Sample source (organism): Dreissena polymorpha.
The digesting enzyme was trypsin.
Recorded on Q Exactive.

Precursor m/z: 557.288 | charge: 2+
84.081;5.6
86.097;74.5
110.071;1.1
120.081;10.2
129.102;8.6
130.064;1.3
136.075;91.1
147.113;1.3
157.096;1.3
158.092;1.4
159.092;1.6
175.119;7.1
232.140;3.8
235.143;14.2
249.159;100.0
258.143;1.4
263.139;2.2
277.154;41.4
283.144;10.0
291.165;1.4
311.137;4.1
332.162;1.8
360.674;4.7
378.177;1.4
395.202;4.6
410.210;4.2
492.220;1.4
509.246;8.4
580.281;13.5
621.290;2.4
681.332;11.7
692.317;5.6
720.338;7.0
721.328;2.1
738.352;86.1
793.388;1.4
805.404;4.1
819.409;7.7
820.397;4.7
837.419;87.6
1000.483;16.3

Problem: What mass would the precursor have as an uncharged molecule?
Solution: 1112.561 Da, the result of (m/z minus 1.00728) times 2.

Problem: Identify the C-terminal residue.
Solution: Arginine (R)

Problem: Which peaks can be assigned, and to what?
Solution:
mz,ion
86.10,imm L/I
129.10,int VG-CO
136.08,imm Y
157.10,int VG
158.09,y1-NH3
175.12,y1
232.14,y2
235.14,int YV-CO
249.16,a2
258.14,int VGT
263.14,int YV
277.15,b2
332.16,y6-H2O++
360.67,y7-H2O++
378.18,y3-NH3
395.20,y3
410.21,y8-H2O++
492.22,y4-NH3
509.25,y4
580.28,y5
681.33,y6
720.34,y7-H2O
721.33,y7-NH3
738.35,y7
819.41,y8-H2O
820.40,y8-NH3
837.42,y8
1000.48,y9

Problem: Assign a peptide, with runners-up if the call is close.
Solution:
- IYVGTANYGR | very high, 99%

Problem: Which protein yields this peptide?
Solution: SUEL-type lectin domain-containing protein (DPMN_169326, A0A9D4F4E8), residues 41 to 50; number of other genes with the same peptide: 2.